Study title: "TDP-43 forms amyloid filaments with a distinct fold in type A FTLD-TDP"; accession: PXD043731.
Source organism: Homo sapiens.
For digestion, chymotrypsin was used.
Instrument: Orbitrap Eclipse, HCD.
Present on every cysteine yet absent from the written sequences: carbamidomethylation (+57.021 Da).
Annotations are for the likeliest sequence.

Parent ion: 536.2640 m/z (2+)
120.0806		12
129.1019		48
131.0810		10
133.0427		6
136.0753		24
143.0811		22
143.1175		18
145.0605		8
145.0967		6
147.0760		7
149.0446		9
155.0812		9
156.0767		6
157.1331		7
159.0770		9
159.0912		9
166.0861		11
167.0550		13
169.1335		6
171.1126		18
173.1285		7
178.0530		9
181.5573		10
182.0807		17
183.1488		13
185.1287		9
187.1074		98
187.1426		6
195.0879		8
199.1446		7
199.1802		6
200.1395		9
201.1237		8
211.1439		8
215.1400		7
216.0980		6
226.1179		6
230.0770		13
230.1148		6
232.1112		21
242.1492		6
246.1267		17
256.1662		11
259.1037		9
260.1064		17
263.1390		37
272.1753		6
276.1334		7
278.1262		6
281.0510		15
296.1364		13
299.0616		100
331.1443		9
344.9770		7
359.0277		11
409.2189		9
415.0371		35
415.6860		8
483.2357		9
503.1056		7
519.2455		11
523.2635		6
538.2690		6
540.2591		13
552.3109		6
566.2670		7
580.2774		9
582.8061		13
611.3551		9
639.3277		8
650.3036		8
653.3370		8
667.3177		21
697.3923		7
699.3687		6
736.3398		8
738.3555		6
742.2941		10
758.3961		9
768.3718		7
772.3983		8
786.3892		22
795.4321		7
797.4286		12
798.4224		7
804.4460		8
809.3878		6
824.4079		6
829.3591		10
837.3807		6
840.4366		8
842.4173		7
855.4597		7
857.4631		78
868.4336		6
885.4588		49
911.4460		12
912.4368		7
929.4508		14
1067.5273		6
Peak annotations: y1 +F (166.0861); y2 +P (263.1390); y8 (842.4173); y9 +S (929.4508); b2 +AA (143.0811); b3 +S (230.1148); b9 (809.3878); y4-18 (483.2357); y5-18 (540.2591); y6-18 (653.3370); y7-17 (768.3718); y8-18 (824.4079); y9-18 (911.4460); y9-17 (912.4368); immonium F (120.0806)
Potential peptides: {"AASGNLGHTPF": "60%"}
Neutral mass: 1070.513 Da